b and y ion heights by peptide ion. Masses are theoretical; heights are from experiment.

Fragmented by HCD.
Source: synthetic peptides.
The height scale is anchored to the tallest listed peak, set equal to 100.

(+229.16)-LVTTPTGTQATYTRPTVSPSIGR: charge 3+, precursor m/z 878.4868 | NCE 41
175.119 39 y1
232.140 12 y2
343.254 100 b1
345.224 5 y3
432.257 2 y4
442.323 48 b2
457.259 2 y9^2+
529.309 19 y5
535.309 2 y10^2+
543.370 33 b3
585.833 2 y11^2+
616.341 13 y6
644.418 40 b4
667.365 3 y12^2+
715.410 6 y7
717.889 1 y13^2+
753.407 2 y14^2+
816.457 4 y8
817.436 3 y15^2+
842.518 6 b6
860.975 2 b14^2+
896.471 7 y17^2+
899.540 5 b7
913.510 37 y9
946.995 1 y18^2+
995.521 14 y19^2+
1000.588 4 b8
1009.560 1 b17^2+
1046.045 3 y20^2+
1053.076 2 b18^2+
1096.569 5 y21^2+
1128.646 3 b9
1146.103 6 y22^2+
1199.683 2 b10
1230.171 1 b22^2+

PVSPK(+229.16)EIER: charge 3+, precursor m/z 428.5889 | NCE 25
175.119 3 y1
197.128 12 b2
284.160 6 b3
417.246 2 y3
452.277 2 y5^2+
500.803 31 y6^2+
544.319 100 y7^2+
593.853 30 y8^2+

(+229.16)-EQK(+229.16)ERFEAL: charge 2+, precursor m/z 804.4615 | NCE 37
132.102 3 y1
203.139 3 y2
359.213 57 b1
487.290 31 b4^2+
561.329 6 y7^2+
565.340 46 b5^2+
625.359 47 y8^2+
635.351 56 y5
638.874 12 b6^2+
703.396 100 b7^2+
738.914 31 b8^2+
764.394 14 y6
844.529 9 b3
973.572 19 b4
1121.652 10 y7
1249.710 25 y8

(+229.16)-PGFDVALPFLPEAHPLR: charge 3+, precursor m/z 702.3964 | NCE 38
175.119 6 y1
261.661 1 y4^2+
297.180 2 y5^2+
361.701 1 y6^2+
384.244 3 b2
385.256 17 y3
410.227 23 y7^2+
466.769 5 y8^2+
522.315 8 y4
531.313 5 b3
588.830 3 y10^2+
593.352 21 y5
646.340 49 b4
722.394 8 y6
745.408 39 b5
816.445 89 b6
819.447 100 y7
929.529 49 b7
932.531 12 y8
1026.582 1 b8
1079.600 8 y9
1173.651 6 b9
1176.652 28 y10

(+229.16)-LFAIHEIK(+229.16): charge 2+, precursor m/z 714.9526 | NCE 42
343.254 77 b1
376.276 87 y1
378.234 17 y4^2+
406.255 3 b5^2+
470.776 2 b6^2+
489.360 55 y2
490.323 74 b2
561.360 100 b3
618.402 30 y3
674.444 45 b4
755.461 36 y4
811.503 16 b5
868.545 7 y5
940.545 12 b6
1086.651 4 y7

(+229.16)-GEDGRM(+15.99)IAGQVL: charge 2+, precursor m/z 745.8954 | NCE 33
132.102 3 y1
231.170 16 y2
287.192 5 b1
416.234 15 b2
446.213 5 b6^2+
487.287 2 y5
502.755 6 b7^2+
531.261 100 b3
538.282 11 y10^2+
566.785 7 b9^2+
588.283 2 b4
630.814 51 b10^2+
680.348 59 b11^2+
744.384 6 b5
960.530 22 y9
1075.556 4 y10
1132.562 1 b9
1260.620 3 b10